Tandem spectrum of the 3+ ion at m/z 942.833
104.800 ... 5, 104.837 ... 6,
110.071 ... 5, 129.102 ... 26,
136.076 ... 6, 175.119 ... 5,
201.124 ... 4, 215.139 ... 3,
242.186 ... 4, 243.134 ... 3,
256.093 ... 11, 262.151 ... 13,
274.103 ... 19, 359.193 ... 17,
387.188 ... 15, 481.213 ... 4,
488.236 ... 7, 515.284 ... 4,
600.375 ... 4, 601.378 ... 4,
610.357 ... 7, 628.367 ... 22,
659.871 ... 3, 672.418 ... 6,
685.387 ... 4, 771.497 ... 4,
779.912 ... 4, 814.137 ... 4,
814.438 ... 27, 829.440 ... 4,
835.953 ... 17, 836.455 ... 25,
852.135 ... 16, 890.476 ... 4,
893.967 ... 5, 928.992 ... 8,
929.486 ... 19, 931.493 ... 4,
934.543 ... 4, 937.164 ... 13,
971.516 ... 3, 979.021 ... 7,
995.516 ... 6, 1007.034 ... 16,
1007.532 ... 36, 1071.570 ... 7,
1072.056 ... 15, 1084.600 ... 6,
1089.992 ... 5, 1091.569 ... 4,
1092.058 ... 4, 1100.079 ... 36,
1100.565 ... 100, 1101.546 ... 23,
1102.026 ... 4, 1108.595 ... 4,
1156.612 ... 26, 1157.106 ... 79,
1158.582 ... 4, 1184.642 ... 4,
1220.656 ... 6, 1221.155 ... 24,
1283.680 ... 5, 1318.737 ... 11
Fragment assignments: 110.07 -> imm H | 175.12 -> y1 | 256.09 -> b3-H2O | 262.15 -> y2 | 274.10 -> b3 | 359.19 -> a4 | 387.19 -> b4 | 515.28 -> b5 | 600.38 -> a6 | 610.36 -> b6-H2O | 628.37 -> b6 | 685.39 -> b7 | 814.44 -> b8 | 835.95 -> y15++ | 836.46 -> y15++ 13C | 928.99 -> y17++ | 937.16 -> p-NH3+++ | 1007.03 -> y19++ | 1007.53 -> b21++ | 1071.57 -> y20++ | 1072.06 -> b22++ | 1100.08 -> y21++ | 1156.61 -> y22++ | 1220.66 -> y23++
Peptide matches:
- GTDIKLGEGVADLGGLFVLGTERHESR (90%)
Chemical formula: C122H200N36O41
Share of listed intensity explained: 45%
Taxon: Akkermansia muciniphila
Observed mass: 2825.477 Da
Stretches of unproven order: G1-D3, G9-V10, A11-D12, L13-T21, R23-E25

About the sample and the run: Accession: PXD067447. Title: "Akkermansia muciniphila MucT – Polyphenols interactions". The sample originates from Akkermansia muciniphila ATCC BAA-835. Experimental condition: strain: MucT (ATCC BAA-835); material: cells; medium: basal medium; treatment: vehicle control; time: 21 h. Proteolysis was carried out with trypsin. Note that the data were acquired on Orbitrap Exploris 480 with HCD fragmentation.